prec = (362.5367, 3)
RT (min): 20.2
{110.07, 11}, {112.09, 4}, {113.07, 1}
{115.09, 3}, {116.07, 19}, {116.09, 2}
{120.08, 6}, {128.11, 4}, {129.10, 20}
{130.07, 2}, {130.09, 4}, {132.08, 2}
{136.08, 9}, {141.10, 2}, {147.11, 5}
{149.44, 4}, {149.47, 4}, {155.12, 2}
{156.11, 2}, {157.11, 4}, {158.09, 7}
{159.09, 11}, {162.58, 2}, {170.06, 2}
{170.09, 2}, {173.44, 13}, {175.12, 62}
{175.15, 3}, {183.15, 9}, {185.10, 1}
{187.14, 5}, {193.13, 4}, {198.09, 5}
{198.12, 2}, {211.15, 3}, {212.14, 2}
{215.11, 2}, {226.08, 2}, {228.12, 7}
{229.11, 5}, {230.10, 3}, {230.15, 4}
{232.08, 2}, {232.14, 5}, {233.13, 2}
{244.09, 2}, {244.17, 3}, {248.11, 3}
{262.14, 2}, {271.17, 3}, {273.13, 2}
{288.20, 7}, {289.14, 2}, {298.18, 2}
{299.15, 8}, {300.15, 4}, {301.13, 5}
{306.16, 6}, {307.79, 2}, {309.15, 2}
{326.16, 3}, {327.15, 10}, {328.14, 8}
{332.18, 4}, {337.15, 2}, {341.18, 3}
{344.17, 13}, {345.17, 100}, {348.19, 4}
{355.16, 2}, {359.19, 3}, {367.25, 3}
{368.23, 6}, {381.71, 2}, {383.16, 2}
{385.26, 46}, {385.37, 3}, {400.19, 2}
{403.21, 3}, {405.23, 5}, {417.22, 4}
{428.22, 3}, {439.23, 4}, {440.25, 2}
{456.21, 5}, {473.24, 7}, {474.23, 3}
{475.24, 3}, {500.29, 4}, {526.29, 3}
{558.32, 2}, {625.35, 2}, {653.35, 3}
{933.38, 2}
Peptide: TKENIDPIR (98%)
Elemental formula: C46H80N14O16
Precursor error: +0.5 ppm
Bonds covered: 7 of 8
Species: Fusobacterium nucleatum
Neutral mass: 1084.588 Da
Order not shown by the fragments: T1-K2
What each peak is: y1 at 175.12, y3 at 385.26, y1-NH3 at 158.09, b4 at 473.24, y2 at 288.20, y3-NH3 at 368.23, b4-NH3 at 456.21, y3^2 at 193.13, y1-H2O at 157.11, b2 at 230.15, y4 at 500.29, immonium R-NH3 at 112.09, y3-H2O at 367.25, b3 at 359.19, b3-H2O at 341.18, y5-H2O^2 at 298.18, b2-H2O at 212.14

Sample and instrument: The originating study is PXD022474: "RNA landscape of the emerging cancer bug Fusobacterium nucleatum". The biological source of the sample is Fusobacterium nucleatum subsp. nucleatum ATCC 23726. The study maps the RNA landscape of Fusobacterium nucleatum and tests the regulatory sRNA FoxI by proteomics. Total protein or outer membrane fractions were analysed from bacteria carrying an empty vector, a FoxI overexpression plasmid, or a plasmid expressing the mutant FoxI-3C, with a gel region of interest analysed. Sample conditions: strain: ATCC 23726. Protease used: trypsin. MS/MS on Orbitrap Fusion, fragmentation by HCD.